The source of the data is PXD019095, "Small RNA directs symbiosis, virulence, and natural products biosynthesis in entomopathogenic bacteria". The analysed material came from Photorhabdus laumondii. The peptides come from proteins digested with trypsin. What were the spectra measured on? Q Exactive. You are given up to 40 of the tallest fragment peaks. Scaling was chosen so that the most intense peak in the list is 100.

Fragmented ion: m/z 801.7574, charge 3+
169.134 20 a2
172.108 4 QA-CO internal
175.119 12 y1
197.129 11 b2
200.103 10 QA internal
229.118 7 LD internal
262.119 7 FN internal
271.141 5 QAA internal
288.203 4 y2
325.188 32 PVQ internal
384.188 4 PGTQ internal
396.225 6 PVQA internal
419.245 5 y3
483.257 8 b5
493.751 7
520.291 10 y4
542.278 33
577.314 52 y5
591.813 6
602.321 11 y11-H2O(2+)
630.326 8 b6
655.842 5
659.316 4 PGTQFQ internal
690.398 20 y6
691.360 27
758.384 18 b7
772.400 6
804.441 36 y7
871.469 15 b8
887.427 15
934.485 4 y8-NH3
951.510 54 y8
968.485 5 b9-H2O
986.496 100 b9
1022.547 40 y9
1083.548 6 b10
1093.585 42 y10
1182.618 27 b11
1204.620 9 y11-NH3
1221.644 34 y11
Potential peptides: {"VPGTQFQLDPVQAAFNIGTMIR": "95%"}
Monoisotopic mass: 2402.2417 Da; Matched intensity: 86%; Bonds covered: 18 of 21; Source protein: 2-methylcitrate dehydratase (GPY51_04925, A0A6L9JKL9); Measured neutral mass: 2402.250 Da